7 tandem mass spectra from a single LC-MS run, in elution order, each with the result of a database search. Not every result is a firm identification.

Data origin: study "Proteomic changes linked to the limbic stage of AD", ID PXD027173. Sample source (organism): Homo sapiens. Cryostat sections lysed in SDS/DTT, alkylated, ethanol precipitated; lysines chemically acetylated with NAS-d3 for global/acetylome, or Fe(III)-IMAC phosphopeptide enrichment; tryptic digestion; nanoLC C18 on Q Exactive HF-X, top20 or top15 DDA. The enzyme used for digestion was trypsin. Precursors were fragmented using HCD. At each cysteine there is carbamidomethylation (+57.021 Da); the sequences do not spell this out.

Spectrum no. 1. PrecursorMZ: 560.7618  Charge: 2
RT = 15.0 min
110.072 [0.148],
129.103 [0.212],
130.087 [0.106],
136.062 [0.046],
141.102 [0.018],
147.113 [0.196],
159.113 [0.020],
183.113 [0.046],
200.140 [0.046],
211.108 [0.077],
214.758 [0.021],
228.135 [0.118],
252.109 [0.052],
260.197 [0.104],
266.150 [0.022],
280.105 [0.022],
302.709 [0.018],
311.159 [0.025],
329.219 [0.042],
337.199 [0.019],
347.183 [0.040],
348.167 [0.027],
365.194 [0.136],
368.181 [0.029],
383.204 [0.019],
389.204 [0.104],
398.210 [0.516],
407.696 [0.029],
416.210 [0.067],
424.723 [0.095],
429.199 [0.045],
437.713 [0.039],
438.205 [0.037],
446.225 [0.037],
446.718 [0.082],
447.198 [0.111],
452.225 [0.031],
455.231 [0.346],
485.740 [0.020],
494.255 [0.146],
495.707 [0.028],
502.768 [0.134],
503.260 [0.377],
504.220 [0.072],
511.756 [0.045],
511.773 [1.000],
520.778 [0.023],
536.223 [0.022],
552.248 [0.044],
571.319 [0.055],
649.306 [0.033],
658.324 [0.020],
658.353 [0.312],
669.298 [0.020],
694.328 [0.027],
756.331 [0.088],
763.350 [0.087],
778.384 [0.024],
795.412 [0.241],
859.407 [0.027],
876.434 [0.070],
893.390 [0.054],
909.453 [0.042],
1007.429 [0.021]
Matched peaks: {"parent-98^2": 511.773, "y7-98^2": 398.210, "y8-98^2": 455.231, "y6-98": 658.353, "y7-98": 795.412, "y1-18": 129.103, "y1": 147.113, "H immonium": 110.072, "b3": 365.194, "b2": 228.135, "y7^2": 447.198, "y1-17": 130.087, "y2": 260.197, "y6": 756.331, "b7-98": 763.350, "b2-17": 211.108, "y8^2": 504.220, "b8-98": 876.434, "y5-98": 571.319, "y7": 893.390, "internal NH": 252.109, "a2": 200.140, "parent-17^2": 552.248, "y3-98": 329.219, "y8-98": 909.453, "b3-18": 347.183, "b4": 452.225, "y8-17^2": 495.707, "b3-17": 348.167, "b6": 694.328, "y8": 1007.429, "y5": 669.298, "a3": 337.199}
Putative peptide: INHSNQS(ph)IK
Chance of being right: 0.99
Theoretical neutral mass: 1119.5074 Da
Mass error: +1.5 ppm
Neutral mass: 1119.509 Da

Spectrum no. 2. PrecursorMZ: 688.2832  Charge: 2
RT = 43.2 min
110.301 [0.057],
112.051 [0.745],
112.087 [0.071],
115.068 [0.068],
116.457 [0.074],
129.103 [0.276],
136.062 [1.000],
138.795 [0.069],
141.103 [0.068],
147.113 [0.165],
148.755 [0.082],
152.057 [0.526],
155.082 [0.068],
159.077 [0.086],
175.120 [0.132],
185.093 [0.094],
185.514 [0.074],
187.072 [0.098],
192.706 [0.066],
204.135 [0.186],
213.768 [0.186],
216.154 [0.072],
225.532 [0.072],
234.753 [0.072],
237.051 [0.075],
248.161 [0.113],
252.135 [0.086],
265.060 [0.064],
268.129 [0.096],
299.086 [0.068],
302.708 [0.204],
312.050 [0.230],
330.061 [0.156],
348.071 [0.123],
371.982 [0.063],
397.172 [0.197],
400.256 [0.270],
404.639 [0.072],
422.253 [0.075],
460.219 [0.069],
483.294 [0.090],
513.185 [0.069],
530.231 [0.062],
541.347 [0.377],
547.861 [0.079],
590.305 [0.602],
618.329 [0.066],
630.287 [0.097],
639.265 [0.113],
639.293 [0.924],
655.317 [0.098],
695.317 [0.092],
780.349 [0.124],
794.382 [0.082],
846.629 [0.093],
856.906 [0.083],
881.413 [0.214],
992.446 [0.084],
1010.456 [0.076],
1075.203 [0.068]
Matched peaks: {"parent-98^2": 639.293, "y1-18": 129.103, "y4": 400.256, "y8": 881.413, "b4-98": 397.172, "y2": 204.135, "y1": 147.113, "b3-98": 268.129, "y6": 695.317, "y5-98": 483.294, "y9-18": 992.446, "y7": 794.382, "y9": 1010.456, "b2": 265.060}
Putative peptide: S(ph)PTESVNT(ph)PVGK
Chance of being right: 0.90
Runners-up: SPT(ph)ESVNT(ph)PVGK, 0.10
Theoretical neutral mass: 1374.5469 Da
Mass error: +3.6 ppm
Neutral mass: 1374.552 Da

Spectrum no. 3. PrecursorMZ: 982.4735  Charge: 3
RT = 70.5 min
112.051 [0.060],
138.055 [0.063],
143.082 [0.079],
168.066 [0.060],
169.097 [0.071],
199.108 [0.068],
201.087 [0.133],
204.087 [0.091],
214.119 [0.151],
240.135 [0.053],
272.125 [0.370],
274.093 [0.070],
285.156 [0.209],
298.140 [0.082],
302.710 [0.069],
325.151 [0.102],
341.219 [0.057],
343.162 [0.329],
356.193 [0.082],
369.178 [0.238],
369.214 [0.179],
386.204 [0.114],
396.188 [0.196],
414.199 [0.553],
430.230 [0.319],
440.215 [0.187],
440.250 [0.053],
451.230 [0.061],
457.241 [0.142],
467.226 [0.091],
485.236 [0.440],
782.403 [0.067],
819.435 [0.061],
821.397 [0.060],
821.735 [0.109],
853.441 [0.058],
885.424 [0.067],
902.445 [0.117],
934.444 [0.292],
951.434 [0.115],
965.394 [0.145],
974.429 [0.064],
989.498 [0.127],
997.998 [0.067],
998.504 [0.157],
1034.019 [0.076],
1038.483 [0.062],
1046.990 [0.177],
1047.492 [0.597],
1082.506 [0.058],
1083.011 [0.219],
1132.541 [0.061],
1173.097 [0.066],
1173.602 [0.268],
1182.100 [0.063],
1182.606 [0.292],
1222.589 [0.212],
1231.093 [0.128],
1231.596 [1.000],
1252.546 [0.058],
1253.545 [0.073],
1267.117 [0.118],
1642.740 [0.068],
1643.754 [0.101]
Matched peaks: {"b5": 414.199, "b6": 485.236, "b3": 272.125, "b4": 343.162, "y4": 430.230, "y25-17^2": 1222.589, "internal AAAA": 285.156, "b5-18": 396.188, "internal APTV": 369.214, "y21^2": 1046.990, "y21-98^2 13C": 998.504, "internal AAA": 214.119, "a6": 457.241, "b2": 201.087, "y25^2": 1231.093, "b12-18": 989.498, "a5": 386.204, "b4-18": 325.151, "y16 13C": 1643.754, "b6-18": 467.226, "y12 13C": 1253.545, "y16": 1642.740, "b9": 782.403, "y21-98^2": 997.998, "y25-98^2": 1182.100, "y21-17^2": 1038.483, "internal PGPAQ": 451.230, "y12": 1252.546, "y22^2": 1082.506, "b10": 853.441, "internal AAP": 240.135}
Putative peptide: AEAAAAPTVAPGPAQPGHVS(ph)PTPATTSPGEK
Chance of being right: 0.35
Runners-up: AEAAAAPTVAPGPAQPGHVSPTPATTS(ph)PGEK, 0.30; AEAAAAPTVAPGPAQPGHVSPT(ph)PATTSPGEK, 0.15; AEAAAAPTVAPGPAQPGHVSPTPATT(ph)SPGEK, 0.05; other, 0.15
Neutral mass: 2944.399 Da

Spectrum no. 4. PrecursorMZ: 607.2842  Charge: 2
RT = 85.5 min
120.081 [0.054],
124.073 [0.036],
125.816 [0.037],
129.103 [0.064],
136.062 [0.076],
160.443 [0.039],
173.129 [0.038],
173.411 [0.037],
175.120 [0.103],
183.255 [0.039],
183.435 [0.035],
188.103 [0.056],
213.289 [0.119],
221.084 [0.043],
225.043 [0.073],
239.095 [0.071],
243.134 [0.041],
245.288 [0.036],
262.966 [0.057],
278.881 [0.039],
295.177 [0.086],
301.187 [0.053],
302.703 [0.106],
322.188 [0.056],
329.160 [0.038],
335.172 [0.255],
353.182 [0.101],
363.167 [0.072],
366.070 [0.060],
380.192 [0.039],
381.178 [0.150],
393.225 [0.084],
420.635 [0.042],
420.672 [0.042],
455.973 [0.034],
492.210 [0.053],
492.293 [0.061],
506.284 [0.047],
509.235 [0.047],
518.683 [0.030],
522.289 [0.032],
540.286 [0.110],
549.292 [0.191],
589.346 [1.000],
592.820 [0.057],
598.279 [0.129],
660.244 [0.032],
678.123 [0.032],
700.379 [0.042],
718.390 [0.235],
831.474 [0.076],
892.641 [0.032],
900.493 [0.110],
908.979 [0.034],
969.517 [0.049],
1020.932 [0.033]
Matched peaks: {"y5": 589.346, "y6": 718.390, "parent-18^2": 598.279, "y8-98": 900.493, "y1": 175.120, "y5^2": 295.177, "y3": 393.225, "y7": 831.474, "y4": 492.293, "b3-17": 366.070, "a2": 188.103, "y2": 322.188, "F immonium": 120.081, "y6-18": 700.379, "internal LE": 243.134}
Putative peptide: QSS(ph)LEPVAFR
Chance of being right: 0.70
Runners-up: QS(ph)SLEPVAFR, 0.30
Neutral mass: 1212.554 Da

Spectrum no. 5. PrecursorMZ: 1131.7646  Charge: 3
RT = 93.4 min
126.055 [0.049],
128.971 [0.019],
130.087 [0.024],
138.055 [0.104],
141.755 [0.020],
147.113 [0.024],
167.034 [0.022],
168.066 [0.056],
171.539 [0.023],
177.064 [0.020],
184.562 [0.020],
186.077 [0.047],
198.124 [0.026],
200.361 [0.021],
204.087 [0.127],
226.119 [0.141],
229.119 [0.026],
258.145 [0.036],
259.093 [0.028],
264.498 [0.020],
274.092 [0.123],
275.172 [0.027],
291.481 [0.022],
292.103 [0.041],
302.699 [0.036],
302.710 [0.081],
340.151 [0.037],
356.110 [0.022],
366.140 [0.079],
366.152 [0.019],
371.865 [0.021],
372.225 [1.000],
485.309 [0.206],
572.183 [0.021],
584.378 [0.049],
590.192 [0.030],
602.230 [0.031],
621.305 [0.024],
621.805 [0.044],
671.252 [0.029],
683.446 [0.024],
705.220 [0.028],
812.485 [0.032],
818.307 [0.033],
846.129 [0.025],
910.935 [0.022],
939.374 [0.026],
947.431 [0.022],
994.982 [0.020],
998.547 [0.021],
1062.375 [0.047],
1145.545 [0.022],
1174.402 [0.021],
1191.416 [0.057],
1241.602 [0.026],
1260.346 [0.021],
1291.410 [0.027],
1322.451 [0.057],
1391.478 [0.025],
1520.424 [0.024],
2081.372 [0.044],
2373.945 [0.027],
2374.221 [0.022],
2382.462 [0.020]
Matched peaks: {"y3": 372.225, "y4": 485.309, "internal PQ": 226.119, "b10": 1191.416, "b11": 1322.451, "y5": 584.378, "b9": 1062.375, "b3-18": 340.151, "y2-17": 258.145, "b7": 818.307, "y7": 812.485, "b5": 602.230, "b6-18": 671.252, "internal EE": 259.093, "y2": 275.172, "internal PQ-28": 198.124, "b2": 229.119, "b12-18": 1391.478, "y1-17": 130.087, "y1": 147.113, "y6": 683.446, "y9": 998.547}
Putative peptide: EVEEDSEDEEMSEDEEDDS(ph)SGEEVVIPQK
Chance of being right: 0.40
Runners-up: EVEEDSEDEEMSEDEEDDSS(ph)GEEVVIPQK, 0.40; EVEEDSEDEEMS(ph)EDEEDDSSGEEVVIPQK, 0.20
Neutral mass: 3392.272 Da

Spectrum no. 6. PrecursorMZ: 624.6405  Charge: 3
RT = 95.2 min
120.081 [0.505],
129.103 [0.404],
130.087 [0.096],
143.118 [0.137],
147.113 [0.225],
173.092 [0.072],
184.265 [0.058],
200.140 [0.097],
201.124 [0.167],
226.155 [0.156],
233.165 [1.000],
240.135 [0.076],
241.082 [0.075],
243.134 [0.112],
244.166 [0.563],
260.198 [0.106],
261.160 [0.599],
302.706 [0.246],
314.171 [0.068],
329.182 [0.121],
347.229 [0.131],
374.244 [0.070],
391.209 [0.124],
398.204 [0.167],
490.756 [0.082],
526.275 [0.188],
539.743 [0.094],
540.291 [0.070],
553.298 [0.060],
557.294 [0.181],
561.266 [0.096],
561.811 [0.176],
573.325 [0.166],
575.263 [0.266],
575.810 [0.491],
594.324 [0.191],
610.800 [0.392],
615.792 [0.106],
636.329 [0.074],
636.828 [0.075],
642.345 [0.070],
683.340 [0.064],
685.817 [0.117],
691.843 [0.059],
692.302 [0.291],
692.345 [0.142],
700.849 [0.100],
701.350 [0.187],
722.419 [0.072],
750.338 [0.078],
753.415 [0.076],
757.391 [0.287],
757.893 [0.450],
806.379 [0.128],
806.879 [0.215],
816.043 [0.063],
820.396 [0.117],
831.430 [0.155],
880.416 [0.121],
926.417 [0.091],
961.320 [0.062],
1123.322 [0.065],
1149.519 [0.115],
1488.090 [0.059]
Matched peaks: {"a2": 233.165, "b2": 261.160, "F immonium": 120.081, "y14-98^2 13C": 757.893, "y1-18": 129.103, "y14-98^2": 757.391, "y1": 147.113, "y14^2 13C": 806.879, "y5": 573.325, "y3": 347.229, "y14^2": 806.379, "y2": 260.198, "y13-98^2": 700.849, "y1-17": 130.087, "y8": 926.417, "y12-98^2 13C": 636.828, "y12-98^2": 636.329, "y6-98": 642.345, "b3": 374.244}
Putative peptide: LFLEGEKESVS(ph)PESLK
Chance of being right: 0.70
Runners-up: LFLEGEKES(ph)VSPESLK, 0.30
Neutral mass: 1870.900 Da

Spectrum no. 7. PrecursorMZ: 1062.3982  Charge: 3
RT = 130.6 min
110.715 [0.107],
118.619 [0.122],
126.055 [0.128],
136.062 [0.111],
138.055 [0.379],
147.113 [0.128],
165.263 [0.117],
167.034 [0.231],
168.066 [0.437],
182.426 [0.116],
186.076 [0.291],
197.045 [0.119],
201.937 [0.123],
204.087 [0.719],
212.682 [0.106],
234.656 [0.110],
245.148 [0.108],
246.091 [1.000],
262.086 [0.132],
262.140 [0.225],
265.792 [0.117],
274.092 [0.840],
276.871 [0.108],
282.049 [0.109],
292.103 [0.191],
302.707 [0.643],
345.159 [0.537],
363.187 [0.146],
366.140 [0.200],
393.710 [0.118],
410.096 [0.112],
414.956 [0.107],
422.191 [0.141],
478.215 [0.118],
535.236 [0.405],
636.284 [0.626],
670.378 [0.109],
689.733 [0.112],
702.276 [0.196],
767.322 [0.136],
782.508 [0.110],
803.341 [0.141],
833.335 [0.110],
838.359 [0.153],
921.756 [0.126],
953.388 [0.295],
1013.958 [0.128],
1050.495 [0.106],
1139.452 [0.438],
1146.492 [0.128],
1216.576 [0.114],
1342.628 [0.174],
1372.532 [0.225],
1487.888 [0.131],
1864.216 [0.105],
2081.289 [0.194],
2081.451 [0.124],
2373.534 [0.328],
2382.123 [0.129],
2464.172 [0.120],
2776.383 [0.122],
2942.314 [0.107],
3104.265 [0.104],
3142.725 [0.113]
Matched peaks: {"b2": 246.091, "y6": 636.284, "b3": 345.159, "y11": 1139.452, "y5": 535.236, "y9": 953.388, "y2": 262.140, "internal PETMNE": 702.276, "y8": 838.359, "y3": 363.187, "b7": 803.341, "y7": 767.322, "y1": 147.113, "y4": 478.215}
Putative peptide: MNVPETMNEVLDM(ox)S(ph)DDEGEDAMTGDTDK
Chance of being right: 0.70
Runners-up: MNVPETM(ox)NEVLDMS(ph)DDEGEDAMTGDTDK, 0.10; MNVPET(ph)MNEVLDM(ox)SDDEGEDAMTGDTDK, 0.10
Neutral mass: 3184.173 Da